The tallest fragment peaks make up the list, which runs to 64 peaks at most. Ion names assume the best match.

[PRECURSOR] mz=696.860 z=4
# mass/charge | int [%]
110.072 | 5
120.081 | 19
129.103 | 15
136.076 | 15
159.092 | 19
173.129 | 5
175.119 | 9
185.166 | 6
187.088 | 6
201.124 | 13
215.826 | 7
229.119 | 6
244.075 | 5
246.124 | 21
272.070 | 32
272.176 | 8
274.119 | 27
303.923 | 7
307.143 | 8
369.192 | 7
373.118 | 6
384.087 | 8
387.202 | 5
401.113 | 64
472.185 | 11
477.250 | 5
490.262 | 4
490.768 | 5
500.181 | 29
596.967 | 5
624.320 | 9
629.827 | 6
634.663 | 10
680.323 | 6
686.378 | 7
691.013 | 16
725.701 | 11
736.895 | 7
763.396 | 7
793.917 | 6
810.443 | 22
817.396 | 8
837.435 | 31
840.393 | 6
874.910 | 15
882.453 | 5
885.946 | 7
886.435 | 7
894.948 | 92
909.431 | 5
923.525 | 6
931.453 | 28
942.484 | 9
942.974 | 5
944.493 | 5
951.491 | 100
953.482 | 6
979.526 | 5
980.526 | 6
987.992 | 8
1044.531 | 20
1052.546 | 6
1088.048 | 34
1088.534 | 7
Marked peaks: {"307.143": "y(2) +C[Carbamidomethyl]K", "477.250": "y(4) +GL", "624.320": "y(5) +F", "840.393": "y(7) +TD", "953.482": "y(8) +L", "1052.546": "y(9) +V", "874.910": "y(15)^2", "931.453": "y(16)^2 +L", "987.992": "y(17)^2 +L", "1044.531": "y(18)^2 +I", "229.119": "b(2) +DL", "810.443": "b(7)", "923.525": "b(8) +L", "817.396": "b(14)^2", "129.103": "y(1)-18", "680.323": "b(6)-17", "201.124": "a(2)", "110.072": "Imm-H", "120.081": "Imm-F"}
Top hit: DLKPENILLDC[Carbamidomethyl]QGHVVLTDFGLC[Carbamidomethyl]K (very strong, 99%)
Modifications: carbamidomethylation on C11 and carbamidomethylation on C23
Backbone bonds with an ion: 12 of 23
Observed mass: 2783.411 Da
Residues the ladder does not order: D1-L2, K3-N6, D10-H14, T18-D19, G21-L22, C23-K24

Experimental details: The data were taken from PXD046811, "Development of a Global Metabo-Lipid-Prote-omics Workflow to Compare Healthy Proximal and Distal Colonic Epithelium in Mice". Sample organism: Mus musculus. The sample: genotype: wild type; health: healthy. Cleaved with trypsin. Setup: Q Exactive HF-X, HCD.